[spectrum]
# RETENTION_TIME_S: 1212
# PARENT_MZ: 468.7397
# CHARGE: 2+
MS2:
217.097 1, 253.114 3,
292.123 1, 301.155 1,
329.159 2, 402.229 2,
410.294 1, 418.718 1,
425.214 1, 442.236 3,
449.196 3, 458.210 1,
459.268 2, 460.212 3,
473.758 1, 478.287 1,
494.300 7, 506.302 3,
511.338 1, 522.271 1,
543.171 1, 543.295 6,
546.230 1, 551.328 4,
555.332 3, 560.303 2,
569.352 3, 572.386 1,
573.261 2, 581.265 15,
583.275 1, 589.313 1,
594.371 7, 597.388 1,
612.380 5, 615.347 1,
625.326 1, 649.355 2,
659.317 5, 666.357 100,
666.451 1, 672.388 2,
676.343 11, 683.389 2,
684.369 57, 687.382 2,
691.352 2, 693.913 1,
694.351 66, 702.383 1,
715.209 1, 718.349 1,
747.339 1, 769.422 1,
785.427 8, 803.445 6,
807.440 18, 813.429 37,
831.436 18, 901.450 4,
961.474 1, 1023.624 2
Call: ELEQAIFS
Confidence in the match: moderate
Measured neutral mass: 935.465 Da
Explained peaks:
* 694.351 = y6
* 807.440 = y7
* 684.369 = b6
* 831.436 = b7
* 676.343 = y6-H2O
* 666.357 = b6-H2O
* 813.429 = b7-H2O
* 803.445 = a7
* 442.236 = internal LEQA

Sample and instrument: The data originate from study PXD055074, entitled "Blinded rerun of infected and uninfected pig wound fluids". Organism of origin: Sus scrofa domesticus. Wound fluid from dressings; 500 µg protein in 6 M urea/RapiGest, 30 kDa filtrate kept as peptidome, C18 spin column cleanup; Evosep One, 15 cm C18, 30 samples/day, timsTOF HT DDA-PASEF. Sample details: material: wound fluid from dressing; time: 24 hours post infection (day 1); extract: endogenous peptides (30 kDa filtrate). Digested with trypsin. Spectrometer: timsTOF HT.